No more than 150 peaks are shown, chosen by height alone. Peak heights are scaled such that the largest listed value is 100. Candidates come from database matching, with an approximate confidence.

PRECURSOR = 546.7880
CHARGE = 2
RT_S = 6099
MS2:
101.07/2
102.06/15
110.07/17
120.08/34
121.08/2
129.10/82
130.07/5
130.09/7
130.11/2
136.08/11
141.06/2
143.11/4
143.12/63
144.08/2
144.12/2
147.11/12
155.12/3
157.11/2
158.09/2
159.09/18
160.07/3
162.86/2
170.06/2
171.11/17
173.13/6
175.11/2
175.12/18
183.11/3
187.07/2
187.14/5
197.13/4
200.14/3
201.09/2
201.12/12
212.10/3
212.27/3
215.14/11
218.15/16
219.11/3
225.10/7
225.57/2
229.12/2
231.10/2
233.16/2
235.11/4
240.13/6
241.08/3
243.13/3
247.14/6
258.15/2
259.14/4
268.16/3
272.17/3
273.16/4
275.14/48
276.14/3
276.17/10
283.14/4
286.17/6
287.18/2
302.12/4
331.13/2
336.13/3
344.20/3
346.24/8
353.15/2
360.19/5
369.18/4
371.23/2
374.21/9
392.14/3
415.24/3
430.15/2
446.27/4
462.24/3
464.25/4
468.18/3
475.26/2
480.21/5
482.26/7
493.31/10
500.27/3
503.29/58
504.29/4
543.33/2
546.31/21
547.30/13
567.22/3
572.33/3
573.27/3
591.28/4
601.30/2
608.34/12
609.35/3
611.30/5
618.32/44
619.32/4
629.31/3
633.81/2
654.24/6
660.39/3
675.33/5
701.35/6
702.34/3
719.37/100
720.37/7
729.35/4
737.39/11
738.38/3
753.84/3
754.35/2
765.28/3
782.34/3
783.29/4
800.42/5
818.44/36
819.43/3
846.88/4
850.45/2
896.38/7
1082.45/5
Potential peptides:
#1 [Formyl]-FVVTDGGITR	70%
Observed mass: 1091.561 Da
Peak annotations:
120.08 → immonium F
121.08 → immonium F isotope
143.12 → GI-CO internal
144.12 → GI-CO internal isotope
157.11 → y1-H2O+
158.09 → y1-NH3+
171.11 → GI internal
173.13 → VT-CO internal
175.12 → y1+
183.11 → VT-H2O internal
187.14 → IT-CO internal
197.13 → IT-H2O internal
201.12 → VT internal
215.14 → IT internal
247.14 → a2+
259.14 → y2-NH3+
275.14 → b2+
276.14 → b2+ isotope
276.17 → y2+
360.19 → y7++
374.21 → b3+
446.27 → y4+
475.26 → b4+
503.29 → y5+
601.30 → y6-NH3+
618.32 → y6+
701.35 → y7-H2O+
702.34 → y7-NH3+
719.37 → y7+
720.37 → y7+ isotope
800.42 → y8-H2O+
818.44 → y8+
819.43 → y8+ isotope

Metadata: Sampled organism(s): Mus musculus. Experimental condition: genotype: wild type; material: skeletal muscle; extract: integral membrane fraction (carbonate-extracted); time: adult. The proteins were cleaved with trypsin.